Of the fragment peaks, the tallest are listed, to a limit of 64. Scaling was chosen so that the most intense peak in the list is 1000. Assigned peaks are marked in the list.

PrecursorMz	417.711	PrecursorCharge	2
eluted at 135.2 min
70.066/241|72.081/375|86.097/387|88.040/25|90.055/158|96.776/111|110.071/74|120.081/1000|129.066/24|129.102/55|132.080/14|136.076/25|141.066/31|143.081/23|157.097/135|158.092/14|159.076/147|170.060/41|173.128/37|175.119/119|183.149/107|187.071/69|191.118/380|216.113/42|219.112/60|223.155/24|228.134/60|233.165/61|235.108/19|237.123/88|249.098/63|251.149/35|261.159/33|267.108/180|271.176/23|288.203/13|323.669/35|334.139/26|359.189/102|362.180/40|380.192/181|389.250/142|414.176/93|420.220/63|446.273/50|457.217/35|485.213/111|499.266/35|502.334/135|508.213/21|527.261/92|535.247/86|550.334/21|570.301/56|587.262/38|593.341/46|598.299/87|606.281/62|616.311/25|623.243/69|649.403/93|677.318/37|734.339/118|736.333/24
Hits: unidentified

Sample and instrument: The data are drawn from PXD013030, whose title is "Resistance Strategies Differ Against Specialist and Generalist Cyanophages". Recorded for this sample: organism: Synechococcus; treatment: cyanophage infection. The sample was digested using trypsin. The mass spectrometer used was Q Exactive, with HCD as the fragmentation method.